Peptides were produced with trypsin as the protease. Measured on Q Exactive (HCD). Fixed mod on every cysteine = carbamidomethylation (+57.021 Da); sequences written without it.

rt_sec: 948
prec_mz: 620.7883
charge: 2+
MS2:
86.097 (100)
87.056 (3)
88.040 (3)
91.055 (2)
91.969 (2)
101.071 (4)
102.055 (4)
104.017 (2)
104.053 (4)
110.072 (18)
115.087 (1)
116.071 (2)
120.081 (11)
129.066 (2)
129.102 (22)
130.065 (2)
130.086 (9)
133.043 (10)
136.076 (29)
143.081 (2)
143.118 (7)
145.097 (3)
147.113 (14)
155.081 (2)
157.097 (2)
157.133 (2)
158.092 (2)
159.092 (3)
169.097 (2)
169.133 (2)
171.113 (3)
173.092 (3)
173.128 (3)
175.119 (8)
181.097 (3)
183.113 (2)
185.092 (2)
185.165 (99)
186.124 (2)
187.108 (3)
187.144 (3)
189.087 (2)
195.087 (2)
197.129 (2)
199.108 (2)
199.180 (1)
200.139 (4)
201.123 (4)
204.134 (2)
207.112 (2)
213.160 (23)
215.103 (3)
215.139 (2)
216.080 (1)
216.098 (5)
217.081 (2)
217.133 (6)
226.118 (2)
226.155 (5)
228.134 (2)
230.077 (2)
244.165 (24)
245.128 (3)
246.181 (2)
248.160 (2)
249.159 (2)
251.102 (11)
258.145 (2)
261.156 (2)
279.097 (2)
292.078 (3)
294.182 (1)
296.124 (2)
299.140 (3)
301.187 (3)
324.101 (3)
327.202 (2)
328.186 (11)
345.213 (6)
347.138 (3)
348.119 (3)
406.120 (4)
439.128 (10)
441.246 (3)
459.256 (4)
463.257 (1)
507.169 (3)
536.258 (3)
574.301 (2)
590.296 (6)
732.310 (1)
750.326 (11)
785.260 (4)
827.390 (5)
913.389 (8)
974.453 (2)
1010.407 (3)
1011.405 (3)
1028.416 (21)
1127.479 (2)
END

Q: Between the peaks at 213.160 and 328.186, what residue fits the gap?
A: With a residue mass of 115.027, aspartate (D) matches the gap of 115.026.

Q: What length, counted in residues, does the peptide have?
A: The peptide has 10 residues.

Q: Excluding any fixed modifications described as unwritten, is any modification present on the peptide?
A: Negative.

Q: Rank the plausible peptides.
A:
* LVDYCMNTPK (high, 99%)

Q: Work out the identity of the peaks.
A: 147.113 is y1, 244.165 is y2, 345.213 is y3, 459.256 is y4, 590.296 is y5, 750.326 is y6, 913.389 is y7, 1028.416 is y8, 1127.479 is y9, 213.160 is b2, 328.186 is b3, 129.102 is y1-H2O, 130.086 is y1-NH3, 226.155 is y2-H2O, 327.202 is y3-H2O, 441.246 is y4-H2O, 732.310 is y6-H2O, 1010.407 is y8-H2O, 185.165 is a2, 171.113 is int(TP-CO), 181.097 is int(TP-H2O), 187.108 is int(VD-CO), 199.108 is int(TP), 215.103 is int(VD), 216.098 is int(NT), 251.102 is int(DY-CO), 279.097 is int(DY), 292.078 is int(CM), 324.101 is int(YC), 347.138 is int(MNT), 406.120 is int(CMN), 439.128 is int(DYC), 507.169 is int(CMNT), 86.097 is Imm-L/I, 87.056 is Imm-N, 88.040 is Imm-D, 104.053 is Imm-M, 133.043 is Imm-C(cam), 136.076 is Imm-Y, 1011.405 is y8-H2O 13C

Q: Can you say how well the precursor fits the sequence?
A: The m/z calculates to 620.7887, so the error is -0.6 ppm.

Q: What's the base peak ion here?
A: The ion Imm-L/I gives the peak at m/z 86.097; it corresponds to the immonium ion of leucine or isoleucine.

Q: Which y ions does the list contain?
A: y1, y2, y3, y4, y5, y6, y7, y8 and y9.